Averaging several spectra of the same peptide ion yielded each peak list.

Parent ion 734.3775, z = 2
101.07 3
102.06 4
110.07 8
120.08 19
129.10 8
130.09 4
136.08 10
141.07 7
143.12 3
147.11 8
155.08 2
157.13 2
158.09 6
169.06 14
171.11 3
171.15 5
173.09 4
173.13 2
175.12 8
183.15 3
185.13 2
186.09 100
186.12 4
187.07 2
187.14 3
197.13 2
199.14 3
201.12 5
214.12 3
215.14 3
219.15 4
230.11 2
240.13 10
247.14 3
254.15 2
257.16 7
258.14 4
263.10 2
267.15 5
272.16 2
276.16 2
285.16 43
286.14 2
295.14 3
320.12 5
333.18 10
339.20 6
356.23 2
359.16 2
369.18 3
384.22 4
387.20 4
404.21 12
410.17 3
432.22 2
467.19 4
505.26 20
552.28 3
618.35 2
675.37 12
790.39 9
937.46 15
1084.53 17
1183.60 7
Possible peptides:
1. ANVVFFDGITAGEK | 99%
Modified residues: none; Chemical formula: C67H102N16O21; Cleavages seen: 12 of 13
Labelled peaks: 147.11 = y1 +K | 276.16 = y2 +E | 333.18 = y3 +G | 404.21 = y4 +A | 505.26 = y5 +T | 618.35 = y6 +I | 675.37 = y7 +G | 790.39 = y8 +D | 937.46 = y9 +F | 1084.53 = y10 +F | 1183.60 = y11 +V | 186.09 = b2 +AN | 285.16 = b3 +V | 384.22 = b4 +V | 129.10 = y1-H2O | 130.09 = y1-NH3 | 258.14 = y2-H2O | 169.06 = b2-NH3 | 158.09 = a2 | 257.16 = a3 | 356.23 = a4 | 143.12 = int(GI-CO) | 155.08 = int(TA-H2O) | 171.11 = int(GI) | 171.15 = int(VV-CO) | 173.09 = int(TA) | 186.12 = int(NV-CO) | 187.07 = int(GE) | 187.14 = int(IT-CO) | 197.13 = int(IT-H2O) | 199.14 = int(VV) | 214.12 = int(NV) | 215.14 = int(IT) | 219.15 = int(VF-CO) | 230.11 = int(TAG) | 247.14 = int(VF) | 254.15 = int(GIT-H2O) | 263.10 = int(FD) | 267.15 = int(FF-CO) | 272.16 = int(GIT) | 286.14 = int(DGI) | 295.14 = int(FF) | 320.12 = int(FDG) | 359.16 = int(TAGE) | 410.17 = int(FFD) | 467.19 = int(FFDG) | 102.06 = Imm-E | 120.08 = Imm-F

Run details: Sample origin: Escherichia coli. The fragments were produced by HCD.